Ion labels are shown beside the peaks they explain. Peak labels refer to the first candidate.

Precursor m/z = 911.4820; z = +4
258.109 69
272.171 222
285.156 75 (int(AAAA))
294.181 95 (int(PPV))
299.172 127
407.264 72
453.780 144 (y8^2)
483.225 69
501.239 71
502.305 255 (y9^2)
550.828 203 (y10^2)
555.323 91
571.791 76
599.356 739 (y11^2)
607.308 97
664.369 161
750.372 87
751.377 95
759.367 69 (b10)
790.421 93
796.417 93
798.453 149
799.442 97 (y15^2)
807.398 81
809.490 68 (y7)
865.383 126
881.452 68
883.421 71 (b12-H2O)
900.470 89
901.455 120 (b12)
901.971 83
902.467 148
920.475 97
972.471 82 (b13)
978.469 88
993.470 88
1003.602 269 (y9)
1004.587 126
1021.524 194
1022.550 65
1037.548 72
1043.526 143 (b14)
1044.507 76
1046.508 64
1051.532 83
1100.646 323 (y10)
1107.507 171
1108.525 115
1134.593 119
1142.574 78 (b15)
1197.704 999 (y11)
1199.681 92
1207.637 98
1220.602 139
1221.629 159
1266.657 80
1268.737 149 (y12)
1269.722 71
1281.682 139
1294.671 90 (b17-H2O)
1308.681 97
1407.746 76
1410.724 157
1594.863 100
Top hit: GSSGASVAAAAAAAVAVVESM(+15.99)VTATEVAPPPPPVEVPIR
Chance of being right: 90%
PTMs: oxidation on M21
Elemental formula: C159H264N42O53S
Intensity explained: 46%
Bond coverage: 12 of 38
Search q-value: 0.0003
Taxon: Homo sapiens
Order taken from the database: G1-A10, A16-A24, T25-V27, P33-R39

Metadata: The biological source of the sample is Homo sapiens. Experimental condition: material: anti-Flag immunoprecipitate from whole-cell lysate; extract: Flag affinity pull-down, SDS-PAGE gel bands. The proteins were cleaved with trypsin. Instrument used: Q Exactive HF. Fragmentation used: HCD.